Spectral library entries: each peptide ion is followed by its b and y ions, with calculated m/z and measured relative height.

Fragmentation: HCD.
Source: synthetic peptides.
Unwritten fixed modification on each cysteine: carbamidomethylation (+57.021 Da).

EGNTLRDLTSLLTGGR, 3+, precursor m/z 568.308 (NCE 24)
187.071 <3> b2
195.608 <2> y4++
252.150 <7> y5++
289.162 <41> y3
308.692 <7> y6++
352.208 <3> y7++
390.210 <99> y4
402.732 <3> y8++
500.757 <9> b9++
503.294 <100> y5
544.273 <7> b10++
594.838 <3> y11++
600.815 <13> b11++
616.378 <19> y6
651.380 <9> y12++
657.357 <9> b12++
701.904 <10> y13++
703.410 <34> y7
707.880 <10> b13++
758.926 <5> y14++
804.457 <15> y8
899.458 <8> b8
1000.506 <7> b9
1087.538 <10> b10
1200.622 <8> b11

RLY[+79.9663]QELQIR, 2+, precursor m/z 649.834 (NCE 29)
175.119 <99> y1
270.192 <13> b2
288.203 <26> y2
385.665 <9> b5++
416.262 <32> y3
442.207 <17> b6++
506.237 <5> b7++
513.222 <6> b3
529.346 <76> y4
562.779 <5> b8++
571.784 <3> y8++
658.388 <10> y5
770.323 <95> b5
786.447 <10> y6
883.407 <73> b6
1011.466 <100> b7
1029.476 <22> y7
1124.550 <79> b8
1142.561 <47> y8

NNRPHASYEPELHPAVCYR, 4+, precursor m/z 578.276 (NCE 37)
175.119 <14> y1
310.157 <16> b5++
338.182 <2> y2
345.675 <6> b6++
383.189 <17> y6++
385.194 <6> b3
389.191 <11> b7++
451.719 <6> y7++
470.723 <6> b8++
482.247 <3> b4
498.213 <6> y3
535.244 <24> b9++
583.771 <8> b10++
597.281 <14> y4
619.306 <10> b5
621.308 <13> y10++
648.292 <14> b11++
668.318 <21> y5
690.343 <5> b6
765.371 <100> y6
767.361 <10> y12++
777.375 <4> b7
846.396 <3> y14++
902.430 <9> y7
940.438 <4> b8
1015.514 <3> y8
1041.502 <3> y17++
1069.481 <11> b9
1241.609 <5> y10
1295.576 <7> b11

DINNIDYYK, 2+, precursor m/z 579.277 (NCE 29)
147.113 <18> y1
229.118 <29> b2
310.176 <26> y2
343.161 <8> b3
457.204 <19> b4
473.239 <26> y3
588.266 <36> y4
701.350 <15> y5
815.393 <27> y6
929.436 <100> y7

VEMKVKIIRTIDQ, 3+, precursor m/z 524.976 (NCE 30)
147.076 <67> y1
229.118 <50> b2
262.103 <19> y2
358.212 <2> b6++
360.159 <4> b3
414.754 <7> b7++
429.756 <2> y7++
488.254 <12> b4
493.803 <3> y8++
543.338 <6> y9++
549.347 <6> b9++
587.322 <12> b5
599.871 <37> b10++
607.385 <16> y10++
632.336 <15> y5
656.413 <18> b11++
672.905 <100> y11++
713.926 <92> b12++
715.417 <5> b6
737.427 <80> y12++
745.420 <29> y6
828.501 <2> b7
858.504 <20> y7
986.599 <11> y8
1085.668 <8> y9
1198.734 <2> b10

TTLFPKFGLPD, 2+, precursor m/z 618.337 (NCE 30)
203.103 <16> b2
231.098 <100> y2
316.187 <11> b3
344.182 <2> y3
387.213 <4> y7++
460.747 <1> y8++
463.255 <3> b4
676.366 <3> y6
773.419 <41> y7
835.471 <1> b7
892.493 <4> b8
920.488 <16> y8
1005.577 <16> b9
1033.572 <8> y9

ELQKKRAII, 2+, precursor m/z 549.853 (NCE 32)
132.102 <7> y1
243.134 <16> b2
245.186 <6> y2
364.761 <7> y6++
371.193 <6> b3
392.245 <7> b6++
427.764 <9> b7++
428.790 <33> y7++
472.324 <30> y4
484.306 <100> b8++
485.332 <54> y8++
600.419 <78> y5
728.514 <90> y6
856.573 <63> y7

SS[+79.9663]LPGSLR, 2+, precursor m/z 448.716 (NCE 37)
175.119 <11> y1
255.038 <2> b2
265.158 <20> y5++
288.203 <2> y2
375.235 <2> y3
432.257 <21> y4
529.309 <100> y5
642.393 <2> y6